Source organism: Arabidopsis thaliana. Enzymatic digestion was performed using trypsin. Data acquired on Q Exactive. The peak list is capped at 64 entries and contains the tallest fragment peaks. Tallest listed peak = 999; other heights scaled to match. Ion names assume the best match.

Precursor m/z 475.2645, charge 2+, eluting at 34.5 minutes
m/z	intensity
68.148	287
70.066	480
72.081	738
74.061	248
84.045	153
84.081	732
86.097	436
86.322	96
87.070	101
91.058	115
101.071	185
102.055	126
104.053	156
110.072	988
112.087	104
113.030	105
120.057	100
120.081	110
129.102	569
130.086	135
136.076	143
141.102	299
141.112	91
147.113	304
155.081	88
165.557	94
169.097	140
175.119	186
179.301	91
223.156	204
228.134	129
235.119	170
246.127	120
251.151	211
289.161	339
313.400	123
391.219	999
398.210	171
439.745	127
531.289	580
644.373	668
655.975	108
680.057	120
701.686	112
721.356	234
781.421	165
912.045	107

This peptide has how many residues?
The peptide has 8 residues.

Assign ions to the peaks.
70.066,imm. P
84.045,imm. E-H2O
86.097,imm. L/I
102.055,imm. E
110.072,imm. H
112.087,imm. R-NH3
141.102,a2+
169.097,b2+
175.119,y1+
223.156,internal HL-CO
235.119,internal PH
251.151,internal HL
289.161,y2+
391.219,y6++
439.745,y7++
531.289,y4+
644.373,y5+

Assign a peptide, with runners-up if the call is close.
1. APHLLENR [99%]

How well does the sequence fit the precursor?
Computed m/z 475.2643, giving +0.4 ppm error.

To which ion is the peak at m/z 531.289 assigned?
Peak at m/z 531.289, assigned y4+: the last 4 residues (LENR), charge 1+.

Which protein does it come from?
SNF2 domain-containing protein CLASSY 1 (CLSY1, Q9M297), residues 920 to 927 (not unique: other genes encoding it, 8).

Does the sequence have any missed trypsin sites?
No.